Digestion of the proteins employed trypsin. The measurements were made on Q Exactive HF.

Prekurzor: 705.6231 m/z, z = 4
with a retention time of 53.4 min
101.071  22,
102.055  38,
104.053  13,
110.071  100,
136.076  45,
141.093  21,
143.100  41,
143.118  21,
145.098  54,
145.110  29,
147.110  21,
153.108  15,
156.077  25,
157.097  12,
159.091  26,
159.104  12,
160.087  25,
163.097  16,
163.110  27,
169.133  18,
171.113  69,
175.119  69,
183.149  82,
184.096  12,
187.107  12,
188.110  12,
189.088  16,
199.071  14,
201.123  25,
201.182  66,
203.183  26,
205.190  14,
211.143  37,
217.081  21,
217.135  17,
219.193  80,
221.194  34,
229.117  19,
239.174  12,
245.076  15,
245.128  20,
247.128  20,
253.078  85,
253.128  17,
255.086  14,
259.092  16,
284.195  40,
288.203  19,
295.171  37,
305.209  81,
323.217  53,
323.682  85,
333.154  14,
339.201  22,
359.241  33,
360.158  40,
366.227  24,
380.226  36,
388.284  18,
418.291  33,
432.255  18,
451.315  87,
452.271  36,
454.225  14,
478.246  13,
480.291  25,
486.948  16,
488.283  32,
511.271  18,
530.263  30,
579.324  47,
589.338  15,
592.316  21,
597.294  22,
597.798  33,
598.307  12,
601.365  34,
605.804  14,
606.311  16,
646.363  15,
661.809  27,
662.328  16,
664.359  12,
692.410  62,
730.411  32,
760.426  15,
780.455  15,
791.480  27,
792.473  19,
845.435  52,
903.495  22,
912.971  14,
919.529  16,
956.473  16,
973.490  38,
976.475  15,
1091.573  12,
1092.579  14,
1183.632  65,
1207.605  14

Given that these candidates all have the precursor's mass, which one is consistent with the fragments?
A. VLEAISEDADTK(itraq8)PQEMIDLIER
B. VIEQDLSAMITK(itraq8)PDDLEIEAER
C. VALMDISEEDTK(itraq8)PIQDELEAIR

C, peptide VALMDISEEDTK(itraq8)PIQDELEAIR. Matched b and y ions stand at 1 for A, 1 for B and 13 for C.

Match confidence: 99%
Fragment ions: 175.12 is y_1+, 171.11 is b_2+, 1183.63 is y_10+, 845.44 is y_7+, 284.20 is b_3+, 360.16 is int. LMD, 102.06 is E immonium, 973.49 is y_8+, 601.37 is y_5+, 359.24 is y_3+, 488.28 is y_4+, 730.41 is y_6+, 530.26 is b_5+, 339.20 is int. PIQ, 101.07 is Q immonium, 143.12 is a_2+, 592.32 is y_10++, 288.20 is y_2+, 956.47 is y_8-NH3+, 104.05 is M immonium, 478.25 is y_8-H2O++